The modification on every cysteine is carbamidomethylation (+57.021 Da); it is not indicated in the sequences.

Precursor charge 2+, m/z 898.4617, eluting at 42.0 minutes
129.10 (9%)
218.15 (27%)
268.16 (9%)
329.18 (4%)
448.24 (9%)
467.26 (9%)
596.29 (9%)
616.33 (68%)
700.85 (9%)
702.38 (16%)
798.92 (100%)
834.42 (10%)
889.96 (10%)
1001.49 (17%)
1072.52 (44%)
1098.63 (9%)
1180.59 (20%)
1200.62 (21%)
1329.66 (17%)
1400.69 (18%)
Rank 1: GAAPVAEKAEQQPATEAK, secure, 99%
Formula: C76H126N22O28
Theoretical neutral mass: 1794.9112 Da
From protein: Ribonuclease R (rnr, Q88DE6)
Residues: 760-777
Precursor neutral mass: 1794.909 Da
Residues whose order the peaks leave open: G1-A2, P4-V5, E10-Q12, P13-A14, T15-E16, A17-K18
Annotation: {"798.92": "y(15) 2+", "616.33": "y(6)", "1072.52": "y(10)", "218.15": "y(2)", "1200.62": "y(11)", "1180.59": "b(12)", "1400.69": "y(13)", "1001.49": "y(9)", "1329.66": "y(12)", "834.42": "y(16) 2+", "596.29": "b(7)", "268.16": "int(APV)", "129.10": "y(1)-H2O", "467.26": "b(6)", "448.24": "y(4)", "700.85": "y(13) 2+", "329.18": "y(3)-H2O"}

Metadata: Taxonomy: Pseudomonas putida KT2440. Protease used: trypsin. Mass spectrometer: LTQ Orbitrap XL.